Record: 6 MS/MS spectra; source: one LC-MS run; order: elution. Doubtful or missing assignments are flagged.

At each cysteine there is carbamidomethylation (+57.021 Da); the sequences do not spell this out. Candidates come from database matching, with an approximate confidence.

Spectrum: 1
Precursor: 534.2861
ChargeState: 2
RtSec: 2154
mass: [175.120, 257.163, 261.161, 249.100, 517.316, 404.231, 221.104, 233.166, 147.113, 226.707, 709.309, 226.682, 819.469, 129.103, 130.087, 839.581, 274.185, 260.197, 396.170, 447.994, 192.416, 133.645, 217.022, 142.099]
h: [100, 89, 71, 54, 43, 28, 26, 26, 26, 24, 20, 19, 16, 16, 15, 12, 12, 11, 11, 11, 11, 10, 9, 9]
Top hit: [Gln->pyro-Glu]-QHFQQGVIK
ID confidence: fairly high
Formula: C49H74N14O13
Calculated mass: 1066.5560 Da
Intensity explained: 29%
Assigned peaks: y1-18 129.103, y1-17 130.087, y1 147.113, a2 221.104, b2 249.100, y2 260.197, b3 396.170, b6 709.309, y7 819.469

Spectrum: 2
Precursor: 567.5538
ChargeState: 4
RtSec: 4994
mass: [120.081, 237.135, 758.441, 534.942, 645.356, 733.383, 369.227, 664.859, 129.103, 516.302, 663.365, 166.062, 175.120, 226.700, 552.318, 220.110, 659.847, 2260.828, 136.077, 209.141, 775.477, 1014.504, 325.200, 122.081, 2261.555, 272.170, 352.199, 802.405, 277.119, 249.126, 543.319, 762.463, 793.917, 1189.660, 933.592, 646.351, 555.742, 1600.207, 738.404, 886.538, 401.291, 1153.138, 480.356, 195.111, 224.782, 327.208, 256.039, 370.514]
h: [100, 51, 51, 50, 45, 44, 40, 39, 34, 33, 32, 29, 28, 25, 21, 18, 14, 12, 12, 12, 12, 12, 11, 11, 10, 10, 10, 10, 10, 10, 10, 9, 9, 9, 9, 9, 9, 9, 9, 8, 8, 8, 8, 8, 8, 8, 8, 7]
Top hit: not identified

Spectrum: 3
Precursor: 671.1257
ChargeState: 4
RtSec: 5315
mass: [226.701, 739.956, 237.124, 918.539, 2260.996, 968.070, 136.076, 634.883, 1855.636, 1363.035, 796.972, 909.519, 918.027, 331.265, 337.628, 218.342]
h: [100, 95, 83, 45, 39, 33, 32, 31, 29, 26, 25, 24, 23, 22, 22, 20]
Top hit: TYQELLVNQNPIAQPLASRRLTR
ID confidence: low
Assigned peaks: imm Y 136.076, a2 237.124, y11(2+) 634.883, y13(2+) 739.956, y14(2+) 796.972, y16-17(2+) 909.519, y16(2+) 918.027

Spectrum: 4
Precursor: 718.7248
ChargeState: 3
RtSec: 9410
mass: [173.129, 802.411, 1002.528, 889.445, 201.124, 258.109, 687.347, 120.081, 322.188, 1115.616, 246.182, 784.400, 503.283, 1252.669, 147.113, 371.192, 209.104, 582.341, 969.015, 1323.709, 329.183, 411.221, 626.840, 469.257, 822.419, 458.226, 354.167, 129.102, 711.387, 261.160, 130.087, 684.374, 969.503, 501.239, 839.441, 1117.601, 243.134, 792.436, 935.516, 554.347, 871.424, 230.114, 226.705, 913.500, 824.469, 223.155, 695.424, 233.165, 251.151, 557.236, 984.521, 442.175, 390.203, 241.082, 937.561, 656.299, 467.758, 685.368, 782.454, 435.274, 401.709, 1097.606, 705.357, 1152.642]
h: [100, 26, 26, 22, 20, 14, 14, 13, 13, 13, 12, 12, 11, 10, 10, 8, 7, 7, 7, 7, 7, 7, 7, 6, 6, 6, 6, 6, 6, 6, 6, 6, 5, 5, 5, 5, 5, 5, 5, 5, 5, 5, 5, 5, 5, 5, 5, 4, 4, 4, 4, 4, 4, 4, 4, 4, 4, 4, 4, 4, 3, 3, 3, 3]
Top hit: unknown

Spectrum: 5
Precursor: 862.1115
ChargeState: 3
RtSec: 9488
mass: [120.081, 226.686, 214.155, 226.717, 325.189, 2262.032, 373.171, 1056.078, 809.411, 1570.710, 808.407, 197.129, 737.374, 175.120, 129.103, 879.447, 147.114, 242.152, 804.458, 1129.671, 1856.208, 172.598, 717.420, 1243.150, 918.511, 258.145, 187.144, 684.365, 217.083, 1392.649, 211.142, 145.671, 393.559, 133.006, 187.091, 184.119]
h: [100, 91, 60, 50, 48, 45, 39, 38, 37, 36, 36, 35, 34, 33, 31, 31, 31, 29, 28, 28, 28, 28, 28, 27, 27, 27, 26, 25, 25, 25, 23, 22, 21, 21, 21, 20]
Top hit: none found

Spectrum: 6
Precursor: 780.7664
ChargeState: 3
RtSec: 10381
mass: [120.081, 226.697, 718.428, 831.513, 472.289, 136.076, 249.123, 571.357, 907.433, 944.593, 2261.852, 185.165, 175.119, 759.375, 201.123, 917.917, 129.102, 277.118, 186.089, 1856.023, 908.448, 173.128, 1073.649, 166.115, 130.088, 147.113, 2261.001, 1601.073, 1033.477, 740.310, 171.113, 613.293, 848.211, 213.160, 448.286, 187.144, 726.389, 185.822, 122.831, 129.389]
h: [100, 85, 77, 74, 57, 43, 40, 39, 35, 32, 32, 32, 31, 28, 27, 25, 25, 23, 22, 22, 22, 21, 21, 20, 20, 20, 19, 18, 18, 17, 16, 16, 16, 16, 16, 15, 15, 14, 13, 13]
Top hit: unidentified

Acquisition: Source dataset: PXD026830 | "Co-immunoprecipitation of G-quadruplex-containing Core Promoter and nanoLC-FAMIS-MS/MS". This sample is of Homo sapiens origin. The study asks how G-quadruplex structures in core promoter DNA influence transcription by identifying nuclear proteins that bind a biotin-labeled G4-forming core promoter DNA. Pull-downs with HEK293T nuclear extract were done with or without the G4-stabilizing ligand TMPyP4 (20 µM). Experimental condition: strain: HEK293T; material: nuclear extract; extract: pull-down with biotinylated G4-containing core promoter DNA; treatment: TMPyP4; dose: 20 µM. The proteins underwent trypsin digestion. Instrument = Orbitrap Exploris 480; fragmentation = HCD.